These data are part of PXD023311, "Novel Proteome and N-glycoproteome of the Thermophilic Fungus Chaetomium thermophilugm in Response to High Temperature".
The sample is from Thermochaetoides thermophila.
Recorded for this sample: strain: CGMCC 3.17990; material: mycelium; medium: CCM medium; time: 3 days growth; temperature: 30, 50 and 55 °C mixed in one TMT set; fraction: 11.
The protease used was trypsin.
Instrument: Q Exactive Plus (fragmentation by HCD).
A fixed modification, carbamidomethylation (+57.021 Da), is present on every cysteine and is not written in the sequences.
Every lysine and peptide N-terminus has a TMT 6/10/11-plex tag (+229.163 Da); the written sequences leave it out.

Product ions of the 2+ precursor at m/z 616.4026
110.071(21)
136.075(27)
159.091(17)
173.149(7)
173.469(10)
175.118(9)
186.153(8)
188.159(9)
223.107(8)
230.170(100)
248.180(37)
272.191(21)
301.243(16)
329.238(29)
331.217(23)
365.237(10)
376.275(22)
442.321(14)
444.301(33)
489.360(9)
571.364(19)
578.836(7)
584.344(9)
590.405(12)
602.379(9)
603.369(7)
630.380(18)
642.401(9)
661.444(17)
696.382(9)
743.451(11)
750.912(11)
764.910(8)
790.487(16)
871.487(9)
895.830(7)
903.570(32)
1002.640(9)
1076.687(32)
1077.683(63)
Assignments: y1 +K = 376.275 | y2 +L = 489.360 | y3 +T = 590.405 | y4 +A = 661.444 | y5 +E = 790.487 | y6 +L = 903.570 | b1 +V = 329.238 | b2 +L = 442.321 | b3 +E = 571.364 | b4 +A = 642.401 | b5 +T = 743.451 | a1 = 301.243 | whole tag = 230.170
Candidate sequences:
1) VLEATLK (99%)
PTMs: only the fixed ones | Calculated mass: 1230.7953 Da | Mass error: -3.8 ppm | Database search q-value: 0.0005 | Taxon: Chaetomium thermophilum | Measured neutral mass: 1230.791 Da | Order not shown by the fragments: none